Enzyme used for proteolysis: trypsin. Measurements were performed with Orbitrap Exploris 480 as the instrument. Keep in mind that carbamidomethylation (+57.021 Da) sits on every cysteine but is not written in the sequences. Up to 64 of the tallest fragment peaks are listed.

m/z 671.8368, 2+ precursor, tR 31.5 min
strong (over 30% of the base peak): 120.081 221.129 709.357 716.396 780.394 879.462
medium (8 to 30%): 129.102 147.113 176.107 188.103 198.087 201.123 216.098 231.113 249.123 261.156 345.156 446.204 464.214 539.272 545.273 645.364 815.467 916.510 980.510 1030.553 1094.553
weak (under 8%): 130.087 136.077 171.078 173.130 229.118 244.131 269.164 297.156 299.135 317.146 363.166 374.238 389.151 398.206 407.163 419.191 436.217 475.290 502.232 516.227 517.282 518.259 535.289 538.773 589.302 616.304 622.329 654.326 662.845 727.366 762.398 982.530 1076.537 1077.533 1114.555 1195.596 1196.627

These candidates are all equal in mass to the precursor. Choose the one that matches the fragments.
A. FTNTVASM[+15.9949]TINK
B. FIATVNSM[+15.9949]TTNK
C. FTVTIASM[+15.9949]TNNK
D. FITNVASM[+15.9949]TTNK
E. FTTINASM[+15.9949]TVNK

A, FTNTVASM[+15.9949]TINK.

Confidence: very strong
Annotated peaks: 147.113 (y1 +K), 261.156 (y2 +N), 374.238 (y3 +I), 475.290 (y4 +T), 622.329 (y5 +M[+15.9949]), 709.357 (y6 +S), 780.394 (y7 +A), 879.462 (y8 +V), 980.510 (y9 +T), 1094.553 (y10 +N), 1195.596 (y11 +T), 249.123 (b2 +FT), 363.166 (b3 +N), 464.214 (b4 +T), 129.102 (y1-H2O), 130.087 (y1-NH3), 244.131 (y2-NH3), 716.396 (y7-CH4SO), 815.467 (y8-CH4SO), 916.510 (y9-CH4SO), 1030.553 (y10-CH4SO), 1076.537 (y10-H2O), 1077.533 (y10-NH3), 538.773 (y10-H2O++), 539.272 (y10-NH3++), 589.302 (y11-H2O++), 231.113 (b2-H2O), 345.156 (b3-H2O), 446.204 (b4-H2O), 545.273 (b5-H2O), 616.304 (b6-H2O), 221.129 (a2), 436.217 (a4), 173.130 (internal TV-CO), 188.103 (internal TN-CO), 198.087 (internal TN-H2O), 201.123 (internal TV), 216.098 (internal TN), 299.135 (internal TNT-H2O), 317.146 (internal TNT), 407.163 (internal ASM[+15.9949]T), 120.081 (Imm-F)